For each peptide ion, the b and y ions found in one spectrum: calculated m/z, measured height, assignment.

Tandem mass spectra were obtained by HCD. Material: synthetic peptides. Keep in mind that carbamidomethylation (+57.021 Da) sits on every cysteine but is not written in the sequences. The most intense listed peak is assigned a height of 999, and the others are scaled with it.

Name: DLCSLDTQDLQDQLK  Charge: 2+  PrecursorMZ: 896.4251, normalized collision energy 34
* [147.1128]=362 (y1)
* [229.1183]=987 (b2)
* [260.1969]=219 (y2)
* [388.2554]=260 (y3)
* [389.1489]=597 (b3)
* [430.2296]=43 (y7++)
* [476.1810]=464 (b4)
* [503.2824]=621 (y4)
* [589.2650]=48 (b5)
* [631.3409]=373 (y5)
* [704.2920]=29 (b6)
* [744.4250]=484 (y6)
* [805.3397]=24 (b7)
* [859.4520]=488 (y7)
* [987.5106]=230 (y8)
* [1088.5582]=613 (y9)
* [1203.5852]=999 (y10)
* [1316.6692]=327 (y11)
* [1403.7013]=475 (y12)
* [1563.7319]=73 (y13)

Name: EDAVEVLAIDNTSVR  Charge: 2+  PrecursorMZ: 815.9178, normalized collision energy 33
* [175.1190]=428 (y1)
* [245.0768]=485 (b2)
* [274.1874]=37 (y2)
* [316.1139]=999 (b3)
* [361.2194]=84 (y3)
* [415.1823]=404 (b4)
* [462.2671]=64 (y4)
* [544.2249]=277 (b5)
* [576.3100]=572 (y5)
* [643.2933]=96 (b6)
* [691.3369]=438 (y6)
* [804.4210]=387 (y7)
* [827.4146]=34 (b8)
* [875.4581]=813 (y8)
* [940.4986]=189 (b9)
* [988.5422]=583 (y9)
* [1087.6106]=263 (y10)
* [1216.6532]=173 (y11)

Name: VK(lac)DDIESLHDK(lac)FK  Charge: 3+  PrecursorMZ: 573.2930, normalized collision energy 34
* [147.1128]=716 (y1)
* [294.1812]=250 (y2)
* [300.1918]=306 (b2)
* [373.6952]=372 (y5++)
* [415.2187]=122 (b3)
* [494.2973]=261 (y3)
* [530.2457]=108 (b4)
* [538.2745]=183 (y8++)
* [594.8166]=246 (y9++)
* [609.3243]=610 (y4)
* [643.3297]=74 (b5)
* [652.3301]=172 (y10++)
* [709.8436]=600 (y11++)
* [746.3832]=956 (y5)
* [809.9016]=349 (y12++)
* [859.4672]=222 (y6)
* [946.4993]=999 (y7)
* [1075.5419]=771 (y8)
* [1188.6259]=77 (y9)
* [1303.6528]=139 (y10)
* [1418.6798]=92 (y11)

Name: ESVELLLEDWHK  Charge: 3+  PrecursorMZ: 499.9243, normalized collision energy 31
* [147.1128]=422 (y1)
* [217.0819]=308 (b2)
* [235.6292]=71 (y3++)
* [284.1717]=414 (y2)
* [293.1426]=45 (y4++)
* [316.1503]=231 (b3)
* [357.6639]=70 (y5++)
* [414.2060]=273 (y6++)
* [445.1929]=67 (b4)
* [470.2510]=280 (y3)
* [470.7480]=281 (y7++)
* [527.2900]=156 (y8++)
* [585.2780]=329 (y4)
* [591.8113]=180 (y9++)
* [671.3610]=94 (b6)
* [714.3206]=790 (y5)
* [827.4046]=999 (y6)
* [940.4887]=362 (y7)
* [1053.5728]=112 (y8)
* [1182.6154]=43 (y9)

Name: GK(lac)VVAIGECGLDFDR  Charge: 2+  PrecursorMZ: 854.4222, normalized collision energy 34
* [175.1190]=427 (y1)
* [258.1448]=999 (b2)
* [290.1459]=36 (y2)
* [357.2133]=552 (b3)
* [437.2143]=282 (y3)
* [456.2816]=88 (b4)
* [527.3188]=141 (b5)
* [552.2413]=61 (y4)
* [722.3468]=76 (y6)
* [1068.4415]=92 (y9)

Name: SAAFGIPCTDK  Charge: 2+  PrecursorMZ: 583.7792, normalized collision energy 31
* [147.1128]=339 (y1)
* [159.0764]=628 (b2)
* [230.1135]=488 (b3)
* [310.6391]=5 (y5++)
* [363.1874]=136 (y3)
* [367.1811]=25 (y6++)
* [395.6918]=11 (y7++)
* [434.2034]=62 (b5)
* [523.2181]=123 (y4)
* [620.2708]=999 (y5)
* [733.3549]=160 (y6)
* [790.3763]=403 (y7)
* [937.4448]=264 (y8)
* [1008.4819]=50 (y9)
* [1079.5190]=8 (y10)

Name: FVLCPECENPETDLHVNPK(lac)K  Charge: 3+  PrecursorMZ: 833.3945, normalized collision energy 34
* [147.1128]=419 (y1)
* [247.1441]=999 (b2)
* [347.2289]=90 (y2)
* [360.2282]=227 (b3)
* [397.7296]=50 (y6++)
* [444.2816]=671 (y3)
* [454.2716]=55 (y7++)
* [520.2588]=42 (b4)
* [558.3246]=348 (y4)
* [562.3090]=67 (y9++)
* [657.3930]=163 (y5)
* [675.3566]=133 (y11++)
* [732.3781]=42 (y12++)
* [794.4519]=103 (y6)
* [907.5359]=148 (y7)
* [1022.5629]=147 (y8)
* [1123.6106]=116 (y9)
* [1349.7059]=574 (y11)
* [1463.7489]=143 (y12)

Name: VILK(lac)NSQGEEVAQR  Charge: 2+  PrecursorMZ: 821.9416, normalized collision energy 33
* [175.1190]=199 (y1)
* [213.1598]=468 (b2)
* [303.1775]=86 (y2)
* [326.2438]=64 (b3)
* [374.2146]=244 (y3)
* [428.2504]=93 (b7++)
* [473.2831]=176 (y4)
* [526.3599]=73 (b4)
* [602.3256]=146 (y5)
* [640.4028]=28 (b5)
* [659.3233]=27 (y11++)
* [731.3682]=46 (y6)
* [788.3897]=408 (y7)
* [916.4483]=234 (y8)
* [1003.4803]=532 (y9)
* [1117.5232]=999 (y10)
* [1317.6393]=425 (y11)
* [1430.7234]=345 (y12)

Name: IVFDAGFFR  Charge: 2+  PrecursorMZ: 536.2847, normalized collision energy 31
* [175.1190]=302 (y1)
* [213.1598]=357 (b2)
* [322.1874]=61 (y2)
* [360.2282]=11 (b3)
* [469.2558]=63 (y3)
* [475.2551]=16 (b4)
* [526.2772]=124 (y4)
* [597.3143]=590 (y5)
* [712.3413]=278 (y6)
* [859.4097]=999 (y7)
* [958.4781]=264 (y8)

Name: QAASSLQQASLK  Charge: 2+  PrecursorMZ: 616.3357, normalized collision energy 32
* [147.1128]=999 (y1)
* [260.1969]=168 (y2)
* [337.6952]=63 (y6++)
* [347.2289]=169 (y3)
* [394.2372]=59 (y7++)
* [418.2660]=459 (y4)
* [437.7533]=57 (y8++)
* [546.3246]=269 (y5)
* [674.3832]=529 (y6)
* [787.4672]=299 (y7)
* [874.4993]=234 (y8)
* [961.5313]=418 (y9)
* [1032.5684]=743 (y10)
* [1103.6055]=47 (y11)

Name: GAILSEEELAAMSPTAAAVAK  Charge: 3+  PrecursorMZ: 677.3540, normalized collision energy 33
* [129.0659]=35 (b2)
* [147.1128]=108 (y1)
* [218.1499]=105 (y2)
* [242.1499]=613 (b3)
* [317.2183]=85 (y3)
* [355.2340]=106 (b4)
* [364.7187]=461 (y8++)
* [388.2554]=112 (y4)
* [408.2347]=63 (y9++)
* [442.2660]=34 (b5)
* [459.2926]=91 (y5)
* [530.3297]=141 (y6)
* [631.3774]=194 (y7)
* [728.4301]=999 (y8)
* [815.4622]=670 (y9)
* [829.3938]=133 (b8)
* [942.4778]=103 (b9)
* [946.5026]=336 (y10)
* [1013.5150]=111 (b10)
* [1017.5397]=312 (y11)
* [1084.5521]=203 (b11)
* [1088.5769]=230 (y12)
* [1201.6609]=57 (y13)

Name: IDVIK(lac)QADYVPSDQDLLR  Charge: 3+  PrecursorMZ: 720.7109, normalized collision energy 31
* [175.1190]=119 (y1)
* [229.1183]=52 (b2)
* [288.2030]=30 (y2)
* [328.1867]=114 (b3)
* [380.2034]=10 (y6++)
* [385.2263]=28 (b6++)
* [401.2871]=47 (y3)
* [441.2708]=56 (b4)
* [472.2458]=487 (y8++)
* [516.3140]=37 (y4)
* [521.7800]=9 (y9++)
* [641.3868]=108 (b5)
* [644.3726]=131 (y5)
* [701.3666]=42 (b12++)
* [759.3995]=112 (y6)
* [769.4454]=65 (b6)
* [840.4825]=49 (b7)
* [846.4316]=162 (y7)
* [860.4310]=10 (y14++)
* [916.9731]=32 (y15++)
* [943.4843]=999 (y8)
* [955.5095]=162 (b8)
* [966.5073]=4 (y16++)
* [1042.5527]=38 (y9)
* [1118.5729]=27 (b9)
* [1205.6161]=8 (y10)
* [1217.6412]=8 (b10)
* [1320.6431]=1 (y11)
* [1391.6802]=3 (y12)